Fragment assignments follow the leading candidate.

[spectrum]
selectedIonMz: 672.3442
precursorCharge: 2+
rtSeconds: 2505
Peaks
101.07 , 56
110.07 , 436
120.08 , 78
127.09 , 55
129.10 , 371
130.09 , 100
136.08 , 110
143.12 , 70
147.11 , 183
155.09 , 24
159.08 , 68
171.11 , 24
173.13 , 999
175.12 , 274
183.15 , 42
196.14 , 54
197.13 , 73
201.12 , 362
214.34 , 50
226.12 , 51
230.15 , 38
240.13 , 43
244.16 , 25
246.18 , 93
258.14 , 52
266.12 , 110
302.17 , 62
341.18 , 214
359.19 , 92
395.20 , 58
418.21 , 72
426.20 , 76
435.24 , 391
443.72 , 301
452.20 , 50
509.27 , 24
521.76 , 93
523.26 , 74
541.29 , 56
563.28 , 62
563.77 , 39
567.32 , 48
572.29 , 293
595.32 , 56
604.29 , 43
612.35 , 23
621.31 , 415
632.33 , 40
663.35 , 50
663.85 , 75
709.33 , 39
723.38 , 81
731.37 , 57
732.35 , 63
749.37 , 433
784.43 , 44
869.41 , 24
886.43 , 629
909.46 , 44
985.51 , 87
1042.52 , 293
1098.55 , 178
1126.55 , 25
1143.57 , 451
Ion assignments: y(1) (175.12), y(3) (435.24), y(4) (621.31), y(5) (749.37), y(6) (886.43), y(6)++ (443.72), y(7) (985.51), y(8) (1042.52), y(8)++ (521.76), y(9) (1143.57), y(9)++ (572.29), b(2) (201.12), b(3) (302.17), b(4) (359.19), b(6) (595.32), b(7) (723.38), b(8) (909.46), y(3)-NH3 (418.21), y(4)-NH3 (604.29), y(6)-NH3 (869.41), y(9)-NH3 (1126.55), y(9)-H2O++ (563.28), y(9)-NH3++ (563.77), b(4)-H2O (341.18), a(2) (173.13), a(6) (567.32), precursor-H2O++ (663.35), internal-TG (159.08), internal-TGV-H2O (240.13), internal-TGV (258.14), internal-HQ (266.12), internal-TGVH (395.20), internal-HQW (452.20), immonium Q (101.07), immonium H (110.07), immonium Y (136.08), precursor-H2O++ M+1 (663.85)
Peptide matches:
#1 SITGVHQWPYR, probability 0.99
Calculated monoisotopic mass: 1342.6782 Da
Share of listed intensity explained: 78%
Neutral mass: 1342.674 Da

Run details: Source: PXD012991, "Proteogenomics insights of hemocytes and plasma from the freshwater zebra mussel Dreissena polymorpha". The sample under study is from Dreissena polymorpha. The enzyme used for digestion was trypsin. The experiment used Q Exactive as its mass spectrometer.